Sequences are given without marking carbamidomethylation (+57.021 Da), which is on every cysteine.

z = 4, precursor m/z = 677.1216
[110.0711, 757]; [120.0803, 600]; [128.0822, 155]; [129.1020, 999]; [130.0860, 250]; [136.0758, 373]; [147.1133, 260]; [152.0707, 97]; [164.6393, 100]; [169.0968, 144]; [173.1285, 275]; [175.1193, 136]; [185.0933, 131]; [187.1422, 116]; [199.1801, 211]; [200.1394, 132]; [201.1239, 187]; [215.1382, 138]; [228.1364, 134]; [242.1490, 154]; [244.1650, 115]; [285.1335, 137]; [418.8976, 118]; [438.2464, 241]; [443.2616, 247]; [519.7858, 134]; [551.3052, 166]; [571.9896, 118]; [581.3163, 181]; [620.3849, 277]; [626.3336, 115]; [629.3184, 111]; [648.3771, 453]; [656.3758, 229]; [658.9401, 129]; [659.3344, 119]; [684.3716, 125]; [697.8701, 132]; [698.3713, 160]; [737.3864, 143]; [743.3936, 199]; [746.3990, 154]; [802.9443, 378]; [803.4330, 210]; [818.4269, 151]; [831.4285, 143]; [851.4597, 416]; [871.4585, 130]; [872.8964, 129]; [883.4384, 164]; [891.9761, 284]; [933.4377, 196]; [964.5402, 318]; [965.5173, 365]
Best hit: RPPSPIKFDLNEPLHLSFLQSAAK
Match probability: 0.90
Mods: none; Calculated monoisotopic mass: 2704.4701 Da; Precursor mass error: -4.7 ppm; Intensity explained: 63%; Bonds covered: 11 of 23; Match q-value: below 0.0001; Protein: Ubiquitin-like modifier-activating enzyme 6 (Uba6, Q8C7R4); Observed mass: 2704.457 Da; Residues whose order the peaks leave open: R1-S4, P5-I6, L10-E12, S17-A23
Fragment annotation:
[110.0711, 757] Imm-H; [120.0803, 600] Imm-F; [128.0822, 155] unassigned; [129.1020, 999] y1-H2O+; [130.0860, 250] y1-NH3+; [136.0758, 373] unassigned; [147.1133, 260] y1+; [152.0707, 97] unassigned; [164.6393, 100] unassigned; [169.0968, 144] unassigned; [173.1285, 275] unassigned; [175.1193, 136] unassigned; [185.0933, 131] int. PS; [187.1422, 116] unassigned; [199.1801, 211] unassigned; [200.1394, 132] y2-H2O+; [201.1239, 187] y2-NH3+; [215.1382, 138] unassigned; [228.1364, 134] unassigned; [242.1490, 154] int. LQ; [244.1650, 115] unassigned; [285.1335, 137] unassigned; [418.8976, 118] unassigned; [438.2464, 241] b4+; [443.2616, 247] unassigned; [519.7858, 134] b9++; [551.3052, 166] y10++; [571.9896, 118] unassigned; [581.3163, 181] b15+++; [620.3849, 277] a6+; [626.3336, 115] unassigned; [629.3184, 111] unassigned; [648.3771, 453] b6+; [656.3758, 229] y12++; [658.9401, 129] unassigned; [659.3344, 119] unassigned; [684.3716, 125] unassigned; [697.8701, 132] b12++; [698.3713, 160] b12++ iso1; [737.3864, 143] b13-H2O++; [743.3936, 199] unassigned; [746.3990, 154] b13++; [802.9443, 378] b14++; [803.4330, 210] unassigned; [818.4269, 151] unassigned; [831.4285, 143] unassigned; [851.4597, 416] y8+; [871.4585, 130] b15++; [872.8964, 129] unassigned; [883.4384, 164] unassigned; [891.9761, 284] y16++; [933.4377, 196] unassigned; [964.5402, 318] y9+; [965.5173, 365] y17++

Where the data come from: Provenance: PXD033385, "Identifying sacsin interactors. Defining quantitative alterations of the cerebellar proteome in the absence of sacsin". Species listed for the study: Homo sapiens and Mus musculus. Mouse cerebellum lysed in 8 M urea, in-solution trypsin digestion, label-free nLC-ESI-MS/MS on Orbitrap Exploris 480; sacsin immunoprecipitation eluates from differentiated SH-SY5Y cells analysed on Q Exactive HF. Sample details: strain: C57BL/6; material: cerebellum; genotype: Sacs knockout; extract: whole tissue lysate (8 M urea); method: Orbitrap Exploris 480. Peptides were generated by digestion with trypsin. Fragmentation by HCD.